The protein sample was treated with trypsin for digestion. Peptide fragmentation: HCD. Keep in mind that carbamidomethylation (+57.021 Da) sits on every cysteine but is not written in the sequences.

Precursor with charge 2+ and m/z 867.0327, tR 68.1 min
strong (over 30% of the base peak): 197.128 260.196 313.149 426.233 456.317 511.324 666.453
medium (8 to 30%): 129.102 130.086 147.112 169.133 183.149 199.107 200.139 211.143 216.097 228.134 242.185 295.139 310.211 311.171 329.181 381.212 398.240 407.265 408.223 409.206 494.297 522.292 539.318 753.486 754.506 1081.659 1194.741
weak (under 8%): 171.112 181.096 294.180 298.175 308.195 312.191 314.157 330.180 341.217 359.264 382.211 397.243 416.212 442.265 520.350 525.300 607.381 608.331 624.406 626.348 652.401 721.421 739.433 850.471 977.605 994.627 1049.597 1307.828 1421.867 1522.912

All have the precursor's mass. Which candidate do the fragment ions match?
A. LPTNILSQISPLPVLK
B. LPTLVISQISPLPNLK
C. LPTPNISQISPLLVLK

Choice A, LPTNILSQISPLPVLK. Series b and y, matched ions: 18 for A, 6 for B and 7 for C.

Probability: 99%
Matched peaks:
456.32	y4
426.23	b4
313.15	internal PTN
260.20	y2
197.13	internal PV
511.32	a5
666.45	y6
539.32	b5
398.24	a4
211.14	b2
1081.66	y10
183.15	a2
169.13	internal PV-28
753.49	y7
216.10	internal TN
310.21	internal LPV
1194.74	y11
295.14	internal PTN-18
147.11	y1
129.10	y1-18
329.18	internal TNI
409.21	b4-17
199.11	internal PT
522.29	b5-17
408.22	b4-18
407.27	internal PLPV
228.13	internal NI
130.09	y1-17
200.14	internal NI-28
311.17	internal TNI-18
242.19	y2-18
298.18	internal ISP
181.10	internal PT-18
312.19	b3
171.11	internal PT-28
626.35	internal PTNILS
652.40	b6
294.18	b3-18
442.27	internal TNIL
520.35	internal PLPVL
341.22	internal NIL
739.43	b7
1049.60	b10-18
308.20	internal PLP
994.63	y9
977.61	y9-17
359.26	y3
1522.91	y14
850.47	b8-17
1421.87	y13
1307.83	y12
416.21	internal SQIS
624.41	a6
721.42	b7-18